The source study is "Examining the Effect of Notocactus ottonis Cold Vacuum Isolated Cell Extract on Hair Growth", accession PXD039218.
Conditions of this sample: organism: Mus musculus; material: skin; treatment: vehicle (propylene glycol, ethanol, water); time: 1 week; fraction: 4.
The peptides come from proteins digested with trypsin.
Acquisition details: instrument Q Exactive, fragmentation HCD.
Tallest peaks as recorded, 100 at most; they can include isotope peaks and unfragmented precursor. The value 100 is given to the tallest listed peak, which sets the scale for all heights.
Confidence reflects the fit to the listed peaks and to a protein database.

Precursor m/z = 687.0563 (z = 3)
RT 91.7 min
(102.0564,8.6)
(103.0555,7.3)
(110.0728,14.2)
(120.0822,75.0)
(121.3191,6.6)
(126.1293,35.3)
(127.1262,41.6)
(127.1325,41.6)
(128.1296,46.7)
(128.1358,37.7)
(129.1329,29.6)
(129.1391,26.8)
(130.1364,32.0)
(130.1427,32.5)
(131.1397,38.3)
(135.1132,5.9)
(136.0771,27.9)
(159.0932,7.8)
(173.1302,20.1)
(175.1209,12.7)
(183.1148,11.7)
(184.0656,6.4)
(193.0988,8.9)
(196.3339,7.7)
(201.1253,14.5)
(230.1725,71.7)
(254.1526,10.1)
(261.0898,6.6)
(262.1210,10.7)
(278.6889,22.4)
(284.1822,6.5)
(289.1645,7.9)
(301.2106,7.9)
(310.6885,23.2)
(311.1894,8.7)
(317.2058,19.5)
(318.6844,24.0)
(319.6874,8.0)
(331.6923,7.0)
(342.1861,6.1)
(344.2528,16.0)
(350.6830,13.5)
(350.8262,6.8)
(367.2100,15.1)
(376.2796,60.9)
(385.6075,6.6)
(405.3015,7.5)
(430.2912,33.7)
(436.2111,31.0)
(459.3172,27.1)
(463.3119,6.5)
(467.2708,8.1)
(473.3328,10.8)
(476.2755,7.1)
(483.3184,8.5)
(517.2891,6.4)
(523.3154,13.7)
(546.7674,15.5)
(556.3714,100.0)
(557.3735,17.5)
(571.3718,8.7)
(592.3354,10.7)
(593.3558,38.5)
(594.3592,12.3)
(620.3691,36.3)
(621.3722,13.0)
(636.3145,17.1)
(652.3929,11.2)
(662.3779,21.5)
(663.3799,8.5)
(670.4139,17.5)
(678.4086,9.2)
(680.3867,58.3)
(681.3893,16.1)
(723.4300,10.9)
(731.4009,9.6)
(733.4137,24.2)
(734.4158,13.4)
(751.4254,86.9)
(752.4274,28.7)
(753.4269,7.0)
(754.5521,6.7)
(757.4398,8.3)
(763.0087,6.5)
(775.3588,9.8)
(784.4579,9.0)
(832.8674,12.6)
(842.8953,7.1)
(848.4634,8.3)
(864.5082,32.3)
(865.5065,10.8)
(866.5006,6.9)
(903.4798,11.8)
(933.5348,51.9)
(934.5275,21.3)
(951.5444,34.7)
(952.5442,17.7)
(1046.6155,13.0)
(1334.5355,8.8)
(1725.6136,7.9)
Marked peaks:
* 556.37 = y3-CH4SO
* 751.43 = b5
* 120.08 = imm. F
* 230.17 = intact tag
* 376.28 = y1
* 680.39 = b4
* 933.53 = b7-H2O
* 128.13 = reporter
* 127.13 = reporter
* 127.13 = reporter
* 593.36 = b3
* 131.14 = reporter
* 128.14 = reporter
* 620.37 = y3
* 126.13 = reporter
* 951.54 = b7
* 430.29 = b2
* 130.14 = reporter
* 864.51 = b6
* 130.14 = reporter
* 129.13 = reporter
* 752.43 = b5 iso1
* 136.08 = imm. Y
* 459.32 = y2-CH4SO
* 129.14 = reporter
* 733.41 = b5-H2O
* 310.69 = y3 2+
* 278.69 = y3-CH4SO 2+
* 662.38 = b4-H2O
* 173.13 = int IS-CO
* 317.21 = b1
* 952.54 = b7 iso1
* 670.41 = y4-CH4SO
* 557.37 = y3-CH4SO iso1
* 681.39 = b4 iso1
* 201.13 = int IS
* 523.32 = y2
* 734.42 = b5-H2O iso1
* 1046.62 = b8-H2O
* 621.37 = y3 iso1
* 594.36 = b3 iso1
* 183.11 = int IS-H2O
* 652.39 = a4
* 723.43 = a5
* 865.51 = b6 iso1
* 262.12 = int FN
* 784.46 = y5-CH4SO
* 311.19 = y3 2+ iso1
* 663.38 = b4-H2O iso1
* 848.46 = y5
* 753.43 = b5 iso2
Call: [TMT6plex]-SLYSAISLFNNPM[Oxidation]K[TMT6plex]
Reliability: confident, 99%
Elemental formula: C88[13C]8H153N19[15N]2O26S
Precursor error: +11.9 ppm
Backbone bonds with an ion: 11 of 13
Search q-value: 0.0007
Source protein: Asporin (Aspn, Q99MQ4)
Location: 335-348
Observed mass: 2058.147 Da